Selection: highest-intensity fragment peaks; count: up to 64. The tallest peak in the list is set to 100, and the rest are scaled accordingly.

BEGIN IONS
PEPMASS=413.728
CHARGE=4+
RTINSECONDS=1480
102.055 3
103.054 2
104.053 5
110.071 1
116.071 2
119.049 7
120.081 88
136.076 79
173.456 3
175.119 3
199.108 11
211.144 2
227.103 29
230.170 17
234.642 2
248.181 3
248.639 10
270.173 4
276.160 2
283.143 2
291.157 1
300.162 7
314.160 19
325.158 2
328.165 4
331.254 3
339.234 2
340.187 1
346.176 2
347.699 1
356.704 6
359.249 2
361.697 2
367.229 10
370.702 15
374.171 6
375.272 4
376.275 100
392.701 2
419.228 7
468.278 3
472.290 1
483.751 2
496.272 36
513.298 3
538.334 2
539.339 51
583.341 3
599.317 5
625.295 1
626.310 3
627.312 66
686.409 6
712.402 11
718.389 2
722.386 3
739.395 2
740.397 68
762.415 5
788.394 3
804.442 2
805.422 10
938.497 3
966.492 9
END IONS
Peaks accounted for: y1 (376.275), y2 (539.339), y2++ (270.173), y3 (686.409), y6++ (513.298), b1 (367.229), b2 (496.272), b2++ (248.639), b3 (627.312), b3++ (314.160), b4 (740.397), b4++ (370.702), b5++ (419.228), b6 (966.492), b6++ (483.751), y1-NH3 (359.249), b4-H2O (722.386), b4-H2O++ (361.697), a1 (339.234), a2 (468.278), a3 (599.317), a4 (712.402), a6 (938.497), int PE-CO (199.108), int LP (211.144), int PE (227.103), int LPE (340.187), int EML (374.171), immonium E (102.055), immonium M (104.053), immonium H (110.071), immonium F (120.081), immonium Y (136.076), intact tag (230.170)
Match: [TMT6plex]-HEMLPEFYK[TMT6plex] [99%]
Mods: a TMT 6/10/11-plex tag on the N-terminus and a TMT 6/10/11-plex tag on K9
Elemental formula: C72[13C]8H120N14[15N]2O19S
Theoretical neutral mass: 1650.8845 Da
Matched intensity: 88%
Cleavages seen: 8 of 8
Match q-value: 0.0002
Protein match: Cullin-associated NEDD8-dissociated protein 1 (CAND1, Q86VP6)
Location: 365-373
Precursor neutral mass: 1650.883 Da

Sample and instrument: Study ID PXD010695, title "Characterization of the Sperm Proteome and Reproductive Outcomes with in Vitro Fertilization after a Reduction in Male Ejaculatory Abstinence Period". This one is from Homo sapiens. Sample details: material: sperm from semen; clinical group: normal. Proteolysis: trypsin. The instrument in this experiment was Orbitrap Fusion; ions were fragmented by HCD.